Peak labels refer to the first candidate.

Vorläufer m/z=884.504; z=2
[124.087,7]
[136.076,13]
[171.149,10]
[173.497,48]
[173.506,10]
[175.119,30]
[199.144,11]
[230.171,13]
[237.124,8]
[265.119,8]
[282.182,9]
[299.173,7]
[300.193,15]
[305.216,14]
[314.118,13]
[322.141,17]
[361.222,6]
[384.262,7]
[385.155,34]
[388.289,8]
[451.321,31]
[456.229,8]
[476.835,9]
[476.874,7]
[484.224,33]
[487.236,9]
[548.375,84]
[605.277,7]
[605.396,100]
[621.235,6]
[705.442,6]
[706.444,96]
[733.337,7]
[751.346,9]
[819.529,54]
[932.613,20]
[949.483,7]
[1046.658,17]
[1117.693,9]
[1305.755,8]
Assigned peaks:
| m/z | ion |
|---|---|
| 136.076 | Y immonium |
| 171.149 | a2 |
| 199.144 | b2 |
| 237.124 | internal-TY-CO |
| 265.119 | internal-TY |
| 282.182 | b3-H2O |
| 299.173 | internal-ANL |
| 300.193 | b3 |
| 305.216 | cleaved tag |
| 322.141 | internal-TYG |
| 451.321 | y1 |
| 548.375 | y2 |
| 605.396 | y3 |
| 706.444 | y4 |
| 819.529 | y5 |
| 932.613 | y6 |
| 949.483 | b9 |
| 1046.658 | y7 |
| 1117.693 | y8 |
| 1305.755 | y10 |
Hits: {"VVTYGMANLLTGPK[+304.2071]": "99%"}
Mods: a TMTpro tag on K14; Theoretical neutral mass: 1766.9925 Da; Explained intensity: 66%; Cleavages seen: 11 of 13; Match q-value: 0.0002; Protein match: Synaptic vesicle membrane protein VAT-1 homolog (Vat1, Q62465); Location: 295-308; Organism: Mus musculus; Neutral mass: 1766.993 Da; Order not shown by the fragments: G5-M6

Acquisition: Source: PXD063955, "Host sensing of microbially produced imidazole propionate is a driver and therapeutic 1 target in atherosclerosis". Biological source: Mus musculus. Protein digestion was performed with trypsin. Fragmentation by HCD; spectra measured on Orbitrap Fusion.